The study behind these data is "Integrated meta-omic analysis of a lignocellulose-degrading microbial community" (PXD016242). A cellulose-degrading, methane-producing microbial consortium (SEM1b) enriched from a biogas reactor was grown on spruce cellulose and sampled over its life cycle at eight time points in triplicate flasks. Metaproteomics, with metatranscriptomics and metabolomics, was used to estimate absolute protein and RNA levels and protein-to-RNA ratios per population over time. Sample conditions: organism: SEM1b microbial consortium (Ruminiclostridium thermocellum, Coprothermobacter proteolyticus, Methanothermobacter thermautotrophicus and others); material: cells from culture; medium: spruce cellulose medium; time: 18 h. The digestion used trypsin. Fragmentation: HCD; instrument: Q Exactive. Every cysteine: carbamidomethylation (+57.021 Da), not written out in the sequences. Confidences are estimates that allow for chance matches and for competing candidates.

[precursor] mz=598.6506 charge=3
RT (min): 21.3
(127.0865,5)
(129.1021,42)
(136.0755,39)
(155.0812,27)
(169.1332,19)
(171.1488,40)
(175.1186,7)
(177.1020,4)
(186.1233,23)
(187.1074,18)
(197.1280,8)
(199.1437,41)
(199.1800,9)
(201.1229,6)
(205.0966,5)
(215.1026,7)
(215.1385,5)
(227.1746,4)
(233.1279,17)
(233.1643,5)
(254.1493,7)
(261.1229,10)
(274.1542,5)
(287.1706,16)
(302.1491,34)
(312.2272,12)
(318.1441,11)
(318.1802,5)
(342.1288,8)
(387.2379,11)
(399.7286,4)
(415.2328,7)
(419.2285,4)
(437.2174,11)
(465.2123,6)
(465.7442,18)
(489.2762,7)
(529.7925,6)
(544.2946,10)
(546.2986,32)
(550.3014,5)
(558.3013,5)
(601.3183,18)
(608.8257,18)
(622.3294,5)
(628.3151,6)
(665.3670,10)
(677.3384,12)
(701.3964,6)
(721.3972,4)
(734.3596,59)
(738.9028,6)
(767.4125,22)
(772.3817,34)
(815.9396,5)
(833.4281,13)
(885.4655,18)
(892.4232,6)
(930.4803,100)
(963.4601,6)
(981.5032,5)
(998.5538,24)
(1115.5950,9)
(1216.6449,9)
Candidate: YPGFITGKPVGMGGSLGR
Probability: 0.99
Chemical formula: C81H128N22O22S
Theoretical neutral mass: 1792.9294 Da
Explained intensity: 65%
Bonds covered: 14 of 17
Precursor neutral mass: 1792.930 Da
Peaks accounted for:
ion	m/z
internal PG-CO	127.0865
imm. Y	136.0755
internal PG	155.0812
internal PV-CO	169.1332
y1	175.1186
internal GF-CO	177.1020
internal GK	186.1233
internal PV	197.1280
internal SL	201.1229
internal GF	205.0966
internal IT	215.1385
a2	233.1279
internal PVG	254.1493
b2	261.1229
internal TGK	287.1706
internal PGF	302.1491
b3	318.1441
internal GFI	318.1802
y4-NH3	415.2328
internal GFIT	419.2285
a4	437.2174
b4	465.2123
y10^2+	465.7442
y5	489.2762
y11^2+	529.7925
y17^3+	544.2946
y6	546.2986
b11-H2O^2+	550.3014
y12^2+	558.3013
y13^2+	608.8257
y14^2+	665.3670
y7	677.3384
y8	734.3596
y15^2+	738.9028
y16^2+	767.4125
y17^2+	815.9396
y9	833.4281
y10	930.4803
y12	1115.5950
y13	1216.6449